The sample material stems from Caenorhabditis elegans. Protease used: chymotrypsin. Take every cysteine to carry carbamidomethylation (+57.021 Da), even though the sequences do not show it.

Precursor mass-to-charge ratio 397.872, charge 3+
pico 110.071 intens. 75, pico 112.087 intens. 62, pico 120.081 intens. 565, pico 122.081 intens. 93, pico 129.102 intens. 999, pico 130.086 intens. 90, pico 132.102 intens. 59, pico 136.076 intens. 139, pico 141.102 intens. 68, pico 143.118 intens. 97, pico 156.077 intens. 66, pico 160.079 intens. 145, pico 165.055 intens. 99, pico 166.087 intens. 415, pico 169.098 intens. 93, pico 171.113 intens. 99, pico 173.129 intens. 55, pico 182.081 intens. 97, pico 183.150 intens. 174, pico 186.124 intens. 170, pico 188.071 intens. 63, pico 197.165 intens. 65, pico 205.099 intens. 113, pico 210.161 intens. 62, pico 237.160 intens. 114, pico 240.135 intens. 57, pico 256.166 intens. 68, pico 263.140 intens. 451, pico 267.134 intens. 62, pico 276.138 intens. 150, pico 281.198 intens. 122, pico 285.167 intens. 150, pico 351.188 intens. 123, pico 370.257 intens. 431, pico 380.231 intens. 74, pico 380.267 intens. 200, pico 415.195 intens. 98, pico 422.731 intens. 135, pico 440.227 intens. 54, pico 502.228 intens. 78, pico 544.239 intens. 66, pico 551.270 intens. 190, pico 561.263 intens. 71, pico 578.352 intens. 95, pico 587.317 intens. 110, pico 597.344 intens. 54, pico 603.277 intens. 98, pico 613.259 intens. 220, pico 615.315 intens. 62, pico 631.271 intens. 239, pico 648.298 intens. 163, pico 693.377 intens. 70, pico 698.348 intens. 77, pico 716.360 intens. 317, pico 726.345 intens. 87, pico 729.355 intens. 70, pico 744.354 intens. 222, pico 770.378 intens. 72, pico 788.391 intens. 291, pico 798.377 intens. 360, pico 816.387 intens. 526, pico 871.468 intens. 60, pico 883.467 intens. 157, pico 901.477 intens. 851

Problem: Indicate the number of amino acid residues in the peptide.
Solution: Length: 10 residues.

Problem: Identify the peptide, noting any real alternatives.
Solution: GKEERESLPF
Certainty: very strong, 99%

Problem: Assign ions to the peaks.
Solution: 120.081 [imm. F] | 816.387 [b7] | 263.140 [y2] | 166.087 [y1] | 798.377 [b7-H2O] | 788.391 [a7] | 186.124 [b2] | 415.195 [internal EER] | 169.098 [b2-NH3] | 502.228 [internal ERES] | 729.355 [b6] | 544.239 [internal EERE] | 112.087 [imm. R-NH3]

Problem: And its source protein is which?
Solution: Galectin (lec-4, Q9GNP5), residues 82 to 91.